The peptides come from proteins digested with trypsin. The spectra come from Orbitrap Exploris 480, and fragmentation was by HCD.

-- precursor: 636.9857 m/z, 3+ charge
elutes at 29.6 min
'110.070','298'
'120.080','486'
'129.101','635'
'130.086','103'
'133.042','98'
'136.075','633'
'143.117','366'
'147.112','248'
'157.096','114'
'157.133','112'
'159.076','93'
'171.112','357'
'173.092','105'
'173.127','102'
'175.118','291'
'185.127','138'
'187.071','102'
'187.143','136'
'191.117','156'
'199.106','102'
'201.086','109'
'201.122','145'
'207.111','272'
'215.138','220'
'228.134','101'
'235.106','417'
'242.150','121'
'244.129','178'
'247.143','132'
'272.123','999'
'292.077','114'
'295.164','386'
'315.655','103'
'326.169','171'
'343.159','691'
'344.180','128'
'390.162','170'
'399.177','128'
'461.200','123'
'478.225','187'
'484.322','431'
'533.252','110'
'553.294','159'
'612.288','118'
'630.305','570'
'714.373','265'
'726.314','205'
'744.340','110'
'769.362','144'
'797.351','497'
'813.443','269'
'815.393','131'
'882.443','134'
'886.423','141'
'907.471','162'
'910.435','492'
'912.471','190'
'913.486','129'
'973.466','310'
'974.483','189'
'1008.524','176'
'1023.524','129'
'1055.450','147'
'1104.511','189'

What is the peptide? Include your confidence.
RYEYNALLAANPPDSSK
Match probability: 99%

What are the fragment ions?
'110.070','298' [?]
'120.080','486' [?]
'129.101','635' [y1-H2O]
'130.086','103' [y1-NH3]
'133.042','98' [?]
'136.075','633' [imm(Y)]
'143.117','366' [?]
'147.112','248' [y1]
'157.096','114' [?]
'157.133','112' [?]
'159.076','93' [?]
'171.112','357' [?]
'173.092','105' [?]
'173.127','102' [?]
'175.118','291' [?]
'185.127','138' [?]
'187.071','102' [?]
'187.143','136' [?]
'191.117','156' [?]
'199.106','102' [?]
'201.086','109' [?]
'201.122','145' [?]
'207.111','272' [?]
'215.138','220' [?]
'228.134','101' [?]
'235.106','417' [?]
'242.150','121' [?]
'244.129','178' [?]
'247.143','132' [?]
'272.123','999' [?]
'292.077','114' [?]
'295.164','386' [?]
'315.655','103' [y6(2+)]
'326.169','171' [?]
'343.159','691' [?]
'344.180','128' [?]
'390.162','170' [?]
'399.177','128' [b6(2+)]
'461.200','123' [?]
'478.225','187' [?]
'484.322','431' [?]
'533.252','110' [y5]
'553.294','159' [?]
'612.288','118' [y6-H2O]
'630.305','570' [y6]
'714.373','265' [?]
'726.314','205' [b5]
'744.340','110' [y7]
'769.362','144' [a6]
'797.351','497' [b6]
'813.443','269' [?]
'815.393','131' [y8]
'882.443','134' [a7]
'886.423','141' [y9]
'907.471','162' [?]
'910.435','492' [b7]
'912.471','190' [?]
'913.486','129' [?]
'973.466','310' [?]
'974.483','189' [?]
'1008.524','176' [?]
'1023.524','129' [b8]
'1055.450','147' [?]
'1104.511','189' [?]

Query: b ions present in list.
b5, b6, b7 and b8.

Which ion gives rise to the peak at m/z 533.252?
The ion y5 gives the peak at m/z 533.252; it corresponds to the last 5 residues (PDSSK), charge 1+.

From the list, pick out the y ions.
y1, y5, y6, y7, y8 and y9.